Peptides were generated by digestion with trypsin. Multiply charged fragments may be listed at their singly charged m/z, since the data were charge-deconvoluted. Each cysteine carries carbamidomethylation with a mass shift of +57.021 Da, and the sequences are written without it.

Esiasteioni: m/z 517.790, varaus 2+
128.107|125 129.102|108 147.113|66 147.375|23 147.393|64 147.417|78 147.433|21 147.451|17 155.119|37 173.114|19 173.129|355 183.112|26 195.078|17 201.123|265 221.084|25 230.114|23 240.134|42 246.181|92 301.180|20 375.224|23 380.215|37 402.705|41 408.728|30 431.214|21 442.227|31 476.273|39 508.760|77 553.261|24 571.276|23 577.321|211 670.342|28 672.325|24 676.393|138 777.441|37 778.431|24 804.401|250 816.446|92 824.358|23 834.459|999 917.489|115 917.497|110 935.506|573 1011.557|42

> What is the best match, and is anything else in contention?
  VTGTVTTEVK | 99%

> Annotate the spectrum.
129.102 → y1-H2O
147.113 → y1
173.129 → a2
183.112 → b2-H2O
201.123 → b2
240.134 → b3-H2O
246.181 → y2
375.224 → y3
380.215 → y7-H2O²⁺
408.728 → y8-H2O²⁺
431.214 → VTTE internal
476.273 → y4
577.321 → y5
676.393 → y6
777.441 → y7
816.446 → y8-H2O
834.459 → y8
917.497 → y9-H2O
935.506 → y9

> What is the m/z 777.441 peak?
The ion y7 accounts for m/z 777.441: the last 7 residues (TVTTEVK), charge 1+.

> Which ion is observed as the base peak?
m/z 834.459 is assigned as y8, that is, the last 8 residues (GTVTTEVK), charge 1+.